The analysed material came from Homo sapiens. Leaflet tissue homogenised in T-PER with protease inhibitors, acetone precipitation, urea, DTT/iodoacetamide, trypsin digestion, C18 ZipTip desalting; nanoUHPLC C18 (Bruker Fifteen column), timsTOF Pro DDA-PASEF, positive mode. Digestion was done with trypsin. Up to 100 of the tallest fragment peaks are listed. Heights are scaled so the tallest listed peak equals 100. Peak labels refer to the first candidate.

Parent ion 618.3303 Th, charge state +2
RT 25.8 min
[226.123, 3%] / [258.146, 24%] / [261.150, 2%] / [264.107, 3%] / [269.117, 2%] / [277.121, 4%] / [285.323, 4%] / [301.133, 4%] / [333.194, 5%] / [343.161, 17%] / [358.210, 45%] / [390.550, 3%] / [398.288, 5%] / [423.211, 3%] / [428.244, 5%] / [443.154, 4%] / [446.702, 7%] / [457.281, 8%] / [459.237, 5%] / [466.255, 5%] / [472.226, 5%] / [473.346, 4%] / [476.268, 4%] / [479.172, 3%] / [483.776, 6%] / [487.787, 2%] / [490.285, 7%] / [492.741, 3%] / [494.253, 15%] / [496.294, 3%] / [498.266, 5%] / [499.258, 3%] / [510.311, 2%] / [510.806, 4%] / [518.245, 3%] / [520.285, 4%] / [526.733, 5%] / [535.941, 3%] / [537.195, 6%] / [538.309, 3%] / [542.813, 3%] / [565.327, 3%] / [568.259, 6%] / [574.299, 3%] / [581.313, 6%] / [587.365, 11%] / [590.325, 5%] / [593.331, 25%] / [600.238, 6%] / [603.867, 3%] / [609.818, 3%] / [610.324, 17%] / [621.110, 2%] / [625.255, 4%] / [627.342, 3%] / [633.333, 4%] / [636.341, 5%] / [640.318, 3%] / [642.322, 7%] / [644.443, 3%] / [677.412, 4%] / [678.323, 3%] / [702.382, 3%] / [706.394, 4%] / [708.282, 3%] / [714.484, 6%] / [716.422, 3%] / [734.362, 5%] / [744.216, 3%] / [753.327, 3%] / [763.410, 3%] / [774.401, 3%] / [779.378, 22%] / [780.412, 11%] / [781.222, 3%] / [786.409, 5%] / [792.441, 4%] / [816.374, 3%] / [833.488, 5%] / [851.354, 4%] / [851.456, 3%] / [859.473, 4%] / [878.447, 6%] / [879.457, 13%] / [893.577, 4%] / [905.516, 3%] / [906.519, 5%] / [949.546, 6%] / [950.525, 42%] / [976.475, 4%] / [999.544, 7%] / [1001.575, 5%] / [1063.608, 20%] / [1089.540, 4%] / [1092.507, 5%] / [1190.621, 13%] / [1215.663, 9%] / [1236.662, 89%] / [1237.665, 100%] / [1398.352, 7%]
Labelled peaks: 358.21: y3, 950.53: y8, 258.15: a2, 779.38: b6, 1063.61: y9, 343.16: b3, 494.25: internal GIWH, 780.41: y6, 457.28: y4, 642.32: b5, 878.45: b7, 1089.54: b9, 609.82: p-NH3^2+, 423.21: internal WHV
Hits:
1. [+57.0215]-DLGIWHVPNK | about even
2. D[+57.0215]LGIWHVPNK | about even
Neutral mass: 1234.646 Da